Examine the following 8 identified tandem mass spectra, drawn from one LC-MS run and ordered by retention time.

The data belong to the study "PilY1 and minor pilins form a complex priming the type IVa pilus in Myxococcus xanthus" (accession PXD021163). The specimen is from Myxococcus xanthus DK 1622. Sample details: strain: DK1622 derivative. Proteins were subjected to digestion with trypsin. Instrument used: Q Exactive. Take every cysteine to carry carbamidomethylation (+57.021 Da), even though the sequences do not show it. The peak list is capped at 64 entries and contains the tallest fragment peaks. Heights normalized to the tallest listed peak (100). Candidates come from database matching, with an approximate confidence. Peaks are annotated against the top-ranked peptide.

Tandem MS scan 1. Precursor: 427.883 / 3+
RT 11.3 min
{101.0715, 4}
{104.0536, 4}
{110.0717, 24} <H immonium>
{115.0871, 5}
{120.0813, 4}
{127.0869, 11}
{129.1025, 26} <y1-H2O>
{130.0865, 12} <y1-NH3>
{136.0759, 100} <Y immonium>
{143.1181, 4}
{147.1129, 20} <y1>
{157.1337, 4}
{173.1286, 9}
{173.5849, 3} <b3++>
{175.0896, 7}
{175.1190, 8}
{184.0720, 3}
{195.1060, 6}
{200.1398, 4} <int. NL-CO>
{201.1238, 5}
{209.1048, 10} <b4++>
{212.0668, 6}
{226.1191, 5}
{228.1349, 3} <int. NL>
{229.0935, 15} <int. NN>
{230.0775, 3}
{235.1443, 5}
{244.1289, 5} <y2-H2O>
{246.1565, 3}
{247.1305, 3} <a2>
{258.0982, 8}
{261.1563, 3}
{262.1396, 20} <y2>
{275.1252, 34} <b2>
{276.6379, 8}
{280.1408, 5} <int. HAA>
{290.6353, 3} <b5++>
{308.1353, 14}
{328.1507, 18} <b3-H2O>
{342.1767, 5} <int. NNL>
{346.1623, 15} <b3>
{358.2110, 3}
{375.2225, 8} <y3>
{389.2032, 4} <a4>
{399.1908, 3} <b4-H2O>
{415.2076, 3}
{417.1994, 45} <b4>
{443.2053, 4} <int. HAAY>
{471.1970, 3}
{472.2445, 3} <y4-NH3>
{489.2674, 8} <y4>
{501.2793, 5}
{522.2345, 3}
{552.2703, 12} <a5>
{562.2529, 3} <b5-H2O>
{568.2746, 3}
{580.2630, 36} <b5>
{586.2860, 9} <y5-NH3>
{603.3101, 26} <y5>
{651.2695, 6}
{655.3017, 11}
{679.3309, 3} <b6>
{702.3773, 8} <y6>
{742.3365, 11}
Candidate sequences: {"HHAAYVNNLN(+0.98)K": 0.98}

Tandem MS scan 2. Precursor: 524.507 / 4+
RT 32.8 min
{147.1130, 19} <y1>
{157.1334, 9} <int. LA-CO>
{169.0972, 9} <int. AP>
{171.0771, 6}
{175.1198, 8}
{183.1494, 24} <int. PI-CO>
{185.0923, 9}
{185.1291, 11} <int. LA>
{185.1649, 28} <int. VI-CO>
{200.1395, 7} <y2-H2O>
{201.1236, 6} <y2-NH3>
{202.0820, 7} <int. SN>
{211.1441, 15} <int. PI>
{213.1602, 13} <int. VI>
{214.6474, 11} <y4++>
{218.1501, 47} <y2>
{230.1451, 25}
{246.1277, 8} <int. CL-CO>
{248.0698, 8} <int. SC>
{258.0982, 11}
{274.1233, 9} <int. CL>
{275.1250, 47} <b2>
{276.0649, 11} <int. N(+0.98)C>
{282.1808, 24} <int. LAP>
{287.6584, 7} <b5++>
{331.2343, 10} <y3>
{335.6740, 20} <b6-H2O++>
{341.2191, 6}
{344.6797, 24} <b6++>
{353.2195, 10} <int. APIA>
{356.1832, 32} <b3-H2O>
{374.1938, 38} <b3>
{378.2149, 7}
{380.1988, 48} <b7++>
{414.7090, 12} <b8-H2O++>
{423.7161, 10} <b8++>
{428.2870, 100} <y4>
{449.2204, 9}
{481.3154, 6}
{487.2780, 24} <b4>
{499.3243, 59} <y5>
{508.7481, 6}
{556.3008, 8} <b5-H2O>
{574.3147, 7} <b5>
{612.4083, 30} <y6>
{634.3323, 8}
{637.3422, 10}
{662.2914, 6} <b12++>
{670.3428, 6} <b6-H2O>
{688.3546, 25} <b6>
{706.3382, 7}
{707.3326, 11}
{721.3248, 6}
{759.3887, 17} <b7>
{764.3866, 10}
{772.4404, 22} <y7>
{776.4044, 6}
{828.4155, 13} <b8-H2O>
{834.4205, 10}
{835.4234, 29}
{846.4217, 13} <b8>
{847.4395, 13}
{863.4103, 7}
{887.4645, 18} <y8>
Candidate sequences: {"HHVISNASCTTN(+0.98)CLAPIAK": 0.99}

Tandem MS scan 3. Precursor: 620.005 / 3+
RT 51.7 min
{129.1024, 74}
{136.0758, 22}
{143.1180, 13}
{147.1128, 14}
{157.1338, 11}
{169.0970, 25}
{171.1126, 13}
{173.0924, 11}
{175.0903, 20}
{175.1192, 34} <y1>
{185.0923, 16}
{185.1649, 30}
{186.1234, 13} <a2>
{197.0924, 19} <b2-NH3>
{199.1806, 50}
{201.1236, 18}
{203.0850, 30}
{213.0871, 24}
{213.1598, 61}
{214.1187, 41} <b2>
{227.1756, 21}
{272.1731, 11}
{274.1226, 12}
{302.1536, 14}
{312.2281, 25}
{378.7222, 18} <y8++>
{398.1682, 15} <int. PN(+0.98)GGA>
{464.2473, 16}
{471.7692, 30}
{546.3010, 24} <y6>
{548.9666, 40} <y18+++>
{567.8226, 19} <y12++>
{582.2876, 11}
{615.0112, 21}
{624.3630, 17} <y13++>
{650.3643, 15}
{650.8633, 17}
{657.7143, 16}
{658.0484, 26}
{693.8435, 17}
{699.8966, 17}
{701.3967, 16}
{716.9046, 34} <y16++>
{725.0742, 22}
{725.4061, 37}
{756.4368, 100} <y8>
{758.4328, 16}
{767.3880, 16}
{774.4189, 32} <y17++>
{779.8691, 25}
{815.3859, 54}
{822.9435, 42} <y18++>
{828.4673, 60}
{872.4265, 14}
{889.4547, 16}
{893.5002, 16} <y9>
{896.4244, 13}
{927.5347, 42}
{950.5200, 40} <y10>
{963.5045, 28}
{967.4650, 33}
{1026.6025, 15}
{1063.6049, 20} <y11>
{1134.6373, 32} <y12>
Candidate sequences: {"VNPN(+0.98)GGAIALGHPLGVSGAR": 0.90}

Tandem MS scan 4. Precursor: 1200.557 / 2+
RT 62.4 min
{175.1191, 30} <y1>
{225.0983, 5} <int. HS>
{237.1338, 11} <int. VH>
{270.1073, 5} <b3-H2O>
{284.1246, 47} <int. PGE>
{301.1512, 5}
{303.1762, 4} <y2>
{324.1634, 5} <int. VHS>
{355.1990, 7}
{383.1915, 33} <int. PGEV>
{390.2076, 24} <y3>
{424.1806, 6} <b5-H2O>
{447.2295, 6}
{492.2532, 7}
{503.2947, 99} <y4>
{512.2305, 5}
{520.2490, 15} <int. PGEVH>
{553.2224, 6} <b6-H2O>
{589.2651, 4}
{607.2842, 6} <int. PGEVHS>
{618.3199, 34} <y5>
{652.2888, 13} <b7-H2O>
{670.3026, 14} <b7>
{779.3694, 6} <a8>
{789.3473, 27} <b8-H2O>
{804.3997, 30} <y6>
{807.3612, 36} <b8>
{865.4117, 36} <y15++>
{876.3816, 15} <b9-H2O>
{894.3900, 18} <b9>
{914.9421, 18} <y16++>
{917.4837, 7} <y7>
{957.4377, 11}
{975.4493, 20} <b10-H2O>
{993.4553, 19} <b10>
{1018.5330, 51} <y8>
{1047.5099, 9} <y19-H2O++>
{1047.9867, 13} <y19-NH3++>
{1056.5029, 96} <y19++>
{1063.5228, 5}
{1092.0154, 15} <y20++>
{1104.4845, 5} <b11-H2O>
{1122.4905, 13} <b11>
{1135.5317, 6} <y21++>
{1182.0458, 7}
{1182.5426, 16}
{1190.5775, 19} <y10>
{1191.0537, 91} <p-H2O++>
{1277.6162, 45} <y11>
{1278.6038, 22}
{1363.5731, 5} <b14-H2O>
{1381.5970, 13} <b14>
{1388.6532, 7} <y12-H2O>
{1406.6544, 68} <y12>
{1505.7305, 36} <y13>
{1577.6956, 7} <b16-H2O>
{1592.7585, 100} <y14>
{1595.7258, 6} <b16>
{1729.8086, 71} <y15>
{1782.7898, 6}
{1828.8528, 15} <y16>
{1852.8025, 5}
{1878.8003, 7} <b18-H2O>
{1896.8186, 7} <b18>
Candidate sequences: {"ESAPGEVHSVESGDTLWDLSQR selected as M+1": 0.99}

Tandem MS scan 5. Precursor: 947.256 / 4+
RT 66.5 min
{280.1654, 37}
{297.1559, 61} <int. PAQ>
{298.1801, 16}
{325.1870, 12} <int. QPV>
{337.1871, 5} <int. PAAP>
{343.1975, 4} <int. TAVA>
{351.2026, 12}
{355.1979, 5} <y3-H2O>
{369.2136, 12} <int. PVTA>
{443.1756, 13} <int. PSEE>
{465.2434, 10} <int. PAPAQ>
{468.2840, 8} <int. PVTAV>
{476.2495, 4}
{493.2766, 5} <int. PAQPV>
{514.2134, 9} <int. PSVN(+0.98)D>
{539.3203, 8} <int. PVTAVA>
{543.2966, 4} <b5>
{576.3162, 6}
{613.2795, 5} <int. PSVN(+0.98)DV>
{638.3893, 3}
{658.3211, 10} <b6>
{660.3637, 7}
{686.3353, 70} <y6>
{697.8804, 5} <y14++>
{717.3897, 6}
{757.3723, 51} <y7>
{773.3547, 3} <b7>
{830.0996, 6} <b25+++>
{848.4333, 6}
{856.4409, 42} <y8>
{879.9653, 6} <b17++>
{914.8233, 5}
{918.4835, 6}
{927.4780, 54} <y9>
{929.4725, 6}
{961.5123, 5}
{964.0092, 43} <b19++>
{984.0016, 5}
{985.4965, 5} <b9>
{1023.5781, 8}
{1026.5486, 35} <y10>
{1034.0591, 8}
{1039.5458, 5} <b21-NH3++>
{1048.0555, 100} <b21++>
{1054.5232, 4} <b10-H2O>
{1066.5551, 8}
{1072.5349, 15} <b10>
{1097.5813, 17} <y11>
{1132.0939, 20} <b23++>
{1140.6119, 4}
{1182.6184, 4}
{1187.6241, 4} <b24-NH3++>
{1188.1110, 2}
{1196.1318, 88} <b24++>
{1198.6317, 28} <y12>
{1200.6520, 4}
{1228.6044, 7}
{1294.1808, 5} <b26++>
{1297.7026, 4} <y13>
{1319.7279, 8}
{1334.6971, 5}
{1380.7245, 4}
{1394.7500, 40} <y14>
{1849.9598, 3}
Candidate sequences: {"KMPSVN(+0.98)DVLSPPPRPAAPAPAPAQPVTAVAVAPSEEPK selected as M+1": 0.90}

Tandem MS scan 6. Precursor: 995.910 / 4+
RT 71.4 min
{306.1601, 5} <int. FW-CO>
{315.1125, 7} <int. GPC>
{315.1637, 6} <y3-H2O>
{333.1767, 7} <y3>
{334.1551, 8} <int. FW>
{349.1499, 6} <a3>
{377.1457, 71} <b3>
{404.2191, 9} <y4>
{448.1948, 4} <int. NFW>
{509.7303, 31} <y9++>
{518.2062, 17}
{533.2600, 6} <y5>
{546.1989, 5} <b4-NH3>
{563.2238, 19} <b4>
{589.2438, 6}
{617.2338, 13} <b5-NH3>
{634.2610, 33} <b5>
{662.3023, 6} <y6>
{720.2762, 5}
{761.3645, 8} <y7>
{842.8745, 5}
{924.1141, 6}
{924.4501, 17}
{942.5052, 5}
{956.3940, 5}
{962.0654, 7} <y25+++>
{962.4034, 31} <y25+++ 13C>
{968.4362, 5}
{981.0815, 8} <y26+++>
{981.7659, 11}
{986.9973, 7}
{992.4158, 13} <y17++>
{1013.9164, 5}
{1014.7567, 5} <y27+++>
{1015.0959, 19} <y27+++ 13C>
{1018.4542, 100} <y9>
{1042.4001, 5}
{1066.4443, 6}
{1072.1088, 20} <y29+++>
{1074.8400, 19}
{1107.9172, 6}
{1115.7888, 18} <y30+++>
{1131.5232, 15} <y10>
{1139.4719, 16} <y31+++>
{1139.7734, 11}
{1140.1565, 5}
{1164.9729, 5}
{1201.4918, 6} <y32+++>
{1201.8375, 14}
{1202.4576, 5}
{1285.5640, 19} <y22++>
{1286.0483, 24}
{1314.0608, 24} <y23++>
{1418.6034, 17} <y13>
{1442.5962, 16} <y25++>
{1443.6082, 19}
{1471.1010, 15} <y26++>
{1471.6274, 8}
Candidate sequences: {"DNFWAMGDTGPCGPCSEIHYHQGDDIPCVEEAEGK selected as M+2": 0.99}

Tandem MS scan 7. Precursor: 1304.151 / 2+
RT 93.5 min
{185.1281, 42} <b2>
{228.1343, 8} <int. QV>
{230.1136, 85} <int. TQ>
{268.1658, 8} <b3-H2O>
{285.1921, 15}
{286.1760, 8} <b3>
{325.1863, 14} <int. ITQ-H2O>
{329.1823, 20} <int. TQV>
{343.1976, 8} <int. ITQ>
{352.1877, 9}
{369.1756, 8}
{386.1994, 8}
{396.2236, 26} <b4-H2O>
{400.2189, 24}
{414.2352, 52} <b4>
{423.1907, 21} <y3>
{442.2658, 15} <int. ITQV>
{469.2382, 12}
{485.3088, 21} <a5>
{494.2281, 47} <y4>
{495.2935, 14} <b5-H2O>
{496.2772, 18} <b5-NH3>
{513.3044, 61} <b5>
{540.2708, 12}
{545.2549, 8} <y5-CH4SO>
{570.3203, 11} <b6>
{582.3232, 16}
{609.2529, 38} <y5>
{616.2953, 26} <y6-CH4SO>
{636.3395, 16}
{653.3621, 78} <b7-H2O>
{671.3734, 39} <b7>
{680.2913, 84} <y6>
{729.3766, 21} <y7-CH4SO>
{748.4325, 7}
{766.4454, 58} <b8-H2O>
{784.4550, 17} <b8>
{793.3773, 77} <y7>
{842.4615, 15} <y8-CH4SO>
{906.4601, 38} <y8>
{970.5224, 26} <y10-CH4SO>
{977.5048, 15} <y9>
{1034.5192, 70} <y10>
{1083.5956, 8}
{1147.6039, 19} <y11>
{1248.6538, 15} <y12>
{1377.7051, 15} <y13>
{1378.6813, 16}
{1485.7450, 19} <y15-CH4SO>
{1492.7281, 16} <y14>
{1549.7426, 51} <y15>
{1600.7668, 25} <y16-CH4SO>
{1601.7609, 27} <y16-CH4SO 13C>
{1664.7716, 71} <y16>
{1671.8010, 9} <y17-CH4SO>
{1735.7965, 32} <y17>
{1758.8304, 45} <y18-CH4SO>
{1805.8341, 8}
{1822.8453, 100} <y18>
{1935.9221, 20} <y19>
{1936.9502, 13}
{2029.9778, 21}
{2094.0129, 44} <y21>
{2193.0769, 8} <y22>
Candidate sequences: {"AITQVGTISAN(+0.98)GDETIGAIIADAM(+15.99)EK selected as M+1": 0.90}

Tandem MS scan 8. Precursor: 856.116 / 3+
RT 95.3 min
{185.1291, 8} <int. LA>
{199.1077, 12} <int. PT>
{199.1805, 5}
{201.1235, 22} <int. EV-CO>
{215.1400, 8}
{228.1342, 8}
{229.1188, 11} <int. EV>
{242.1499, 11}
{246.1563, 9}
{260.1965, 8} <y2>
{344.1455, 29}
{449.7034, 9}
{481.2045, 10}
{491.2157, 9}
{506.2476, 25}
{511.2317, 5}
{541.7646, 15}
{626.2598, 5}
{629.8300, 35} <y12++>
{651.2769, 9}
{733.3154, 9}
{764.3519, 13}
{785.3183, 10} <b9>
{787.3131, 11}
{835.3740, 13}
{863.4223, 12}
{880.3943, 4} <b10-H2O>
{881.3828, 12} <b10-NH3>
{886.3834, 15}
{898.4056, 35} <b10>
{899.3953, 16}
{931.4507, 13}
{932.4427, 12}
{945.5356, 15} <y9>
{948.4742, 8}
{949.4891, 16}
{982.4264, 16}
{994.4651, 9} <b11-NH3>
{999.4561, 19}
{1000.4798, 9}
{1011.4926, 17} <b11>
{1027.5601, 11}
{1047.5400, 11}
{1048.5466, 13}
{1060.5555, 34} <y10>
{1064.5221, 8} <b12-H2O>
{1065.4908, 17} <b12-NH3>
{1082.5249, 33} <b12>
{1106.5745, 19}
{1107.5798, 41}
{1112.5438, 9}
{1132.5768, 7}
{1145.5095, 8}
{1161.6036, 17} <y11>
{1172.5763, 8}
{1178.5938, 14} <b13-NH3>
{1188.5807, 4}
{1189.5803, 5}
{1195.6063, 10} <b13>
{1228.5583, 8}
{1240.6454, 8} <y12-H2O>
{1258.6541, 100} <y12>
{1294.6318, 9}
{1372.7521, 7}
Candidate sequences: {"AGGNQNADGILAIIPTN(+0.98)GSAEEVIIK": 0.90}